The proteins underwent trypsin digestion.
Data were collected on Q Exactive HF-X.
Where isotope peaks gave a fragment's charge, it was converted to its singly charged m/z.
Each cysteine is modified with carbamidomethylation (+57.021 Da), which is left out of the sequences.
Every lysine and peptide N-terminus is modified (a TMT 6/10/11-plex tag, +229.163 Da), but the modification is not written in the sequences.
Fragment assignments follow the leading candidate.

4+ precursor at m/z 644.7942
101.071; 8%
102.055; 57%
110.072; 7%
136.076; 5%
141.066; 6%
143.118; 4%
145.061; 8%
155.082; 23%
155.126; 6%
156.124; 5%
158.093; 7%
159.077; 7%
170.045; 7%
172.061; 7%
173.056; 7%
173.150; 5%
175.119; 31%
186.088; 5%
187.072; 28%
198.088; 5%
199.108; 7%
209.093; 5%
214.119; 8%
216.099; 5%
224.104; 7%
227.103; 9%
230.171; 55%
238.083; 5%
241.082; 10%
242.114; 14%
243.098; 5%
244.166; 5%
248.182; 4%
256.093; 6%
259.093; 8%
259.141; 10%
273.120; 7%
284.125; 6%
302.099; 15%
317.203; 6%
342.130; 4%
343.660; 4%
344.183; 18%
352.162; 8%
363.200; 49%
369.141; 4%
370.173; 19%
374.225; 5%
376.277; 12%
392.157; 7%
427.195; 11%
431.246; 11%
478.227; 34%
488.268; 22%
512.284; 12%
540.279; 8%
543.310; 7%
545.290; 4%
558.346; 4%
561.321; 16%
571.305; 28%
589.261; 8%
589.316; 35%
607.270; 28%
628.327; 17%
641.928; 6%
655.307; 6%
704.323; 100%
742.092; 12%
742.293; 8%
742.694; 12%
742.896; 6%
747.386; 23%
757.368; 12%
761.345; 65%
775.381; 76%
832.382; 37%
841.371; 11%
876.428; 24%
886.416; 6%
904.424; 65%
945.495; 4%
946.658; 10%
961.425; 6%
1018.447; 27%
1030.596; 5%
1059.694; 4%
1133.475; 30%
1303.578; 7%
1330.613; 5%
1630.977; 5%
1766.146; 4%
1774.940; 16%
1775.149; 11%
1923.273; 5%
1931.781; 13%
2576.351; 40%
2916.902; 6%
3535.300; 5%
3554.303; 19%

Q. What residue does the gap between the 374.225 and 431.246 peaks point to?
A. Observed 57.021, residue mass 57.021, matched to glycine (G).

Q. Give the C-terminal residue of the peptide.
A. R, that is, arginine.

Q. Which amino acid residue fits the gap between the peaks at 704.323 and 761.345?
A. Peak-to-peak difference 57.022; matches glycine (G), residue mass 57.021.

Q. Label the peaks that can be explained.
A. imm(Q) at 101.071, imm(E) at 102.055, GT-H2O internal at 141.066, GS internal at 145.061, PG internal at 155.082, y(1)-NH3+ at 158.093, GT internal at 159.077, N(deam)G internal at 173.056, y(1)+ at 175.119, QG internal at 186.088, GE internal at 187.072, SQ-H2O internal at 198.088, EP-CO internal at 199.108, EP-H2O internal at 209.093, SQ internal at 216.099, PGS-H2O internal at 224.104, EP internal at 227.103, intact tag at 230.171, EE-H2O internal at 241.082, PGS internal at 242.114, EE internal at 259.093, y(2)-NH3+ at 259.141, GSQ internal at 273.120, EPG internal at 284.125, N(deam)GE internal at 302.099, b(1)+ at 317.203, PED internal at 342.130, y(6)-H2O++ at 343.660, y(3)+ at 363.200, PGSQ internal at 370.173, b(2)+ at 374.225, PGSQG internal at 427.195, b(3)+ at 431.246, y(4)+ at 478.227, b(4)+ at 488.268, PGSQGL internal at 540.279, a(5)+ at 561.321, b(5)-H2O+ at 571.305, y(5)-H2O+ at 589.261, b(5)+ at 589.316, y(5)+ at 607.270, b(6)-H2O+ at 628.327, y(6)+ at 704.323, a(7)+ at 747.386, b(7)-H2O+ at 757.368, y(7)+ at 761.345, b(7)+ at 775.381, y(8)+ at 832.382, a(8)+ at 876.428, b(8)-H2O+ at 886.416, b(8)+ at 904.424, y(9)+ at 961.425, y(10)+ at 1018.447, y(11)+ at 1133.475, y(13)+ at 1303.578, b(13)+ at 1330.613

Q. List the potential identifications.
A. {"SGGGTGEEPGSQGLN(deam)GEAGPEDSTR": "99%"}

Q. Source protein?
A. Protein phosphatase 1G (PPM1G, O15355), residues 173 to 197.

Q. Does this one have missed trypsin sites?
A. It has none.

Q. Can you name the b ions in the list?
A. b1, b2, b3, b4, b5, b7, b8 and b13.